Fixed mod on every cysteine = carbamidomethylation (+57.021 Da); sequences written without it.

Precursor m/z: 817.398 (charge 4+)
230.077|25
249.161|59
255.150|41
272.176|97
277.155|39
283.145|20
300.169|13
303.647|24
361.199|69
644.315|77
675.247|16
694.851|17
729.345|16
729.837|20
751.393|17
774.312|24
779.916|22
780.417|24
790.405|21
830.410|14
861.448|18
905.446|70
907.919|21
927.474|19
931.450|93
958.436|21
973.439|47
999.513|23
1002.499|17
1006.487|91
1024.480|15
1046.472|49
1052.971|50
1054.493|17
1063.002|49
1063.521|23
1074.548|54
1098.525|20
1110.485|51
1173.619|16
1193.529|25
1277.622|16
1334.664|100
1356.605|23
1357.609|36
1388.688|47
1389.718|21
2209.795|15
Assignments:
ion	m/z
y8	927.474
y9	1074.548
y10	1173.619
y13	1388.688
y13++	694.851
y14++	751.393
y15++	779.916
y16++	861.448
y20++	1063.002
y21++	1098.525
b7	774.312
b9	958.436
y20-NH3++	1054.493
y15++ M+1	780.417
Sequence: VDTEEEAIALANDSSYGLGGTVFSKDLEHAK
Assignment confidence: probable
Modified residues: none
Chemical formula: C141H220N36O53
Explained intensity: 21%
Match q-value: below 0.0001
Source protein: NAD-dependent succinate-semialdehyde dehydrogenase (IGS65_007430, A0AAX1K196)
Protein positions: 372-402
Measured neutral mass: 3265.563 Da

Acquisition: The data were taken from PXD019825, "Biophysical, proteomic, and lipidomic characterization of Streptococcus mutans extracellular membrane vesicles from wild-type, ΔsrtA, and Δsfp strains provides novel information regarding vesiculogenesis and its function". The sample material stems from Streptococcus mutans serotype C. The protease here was trypsin. Spectra were acquired on Q Exactive HF.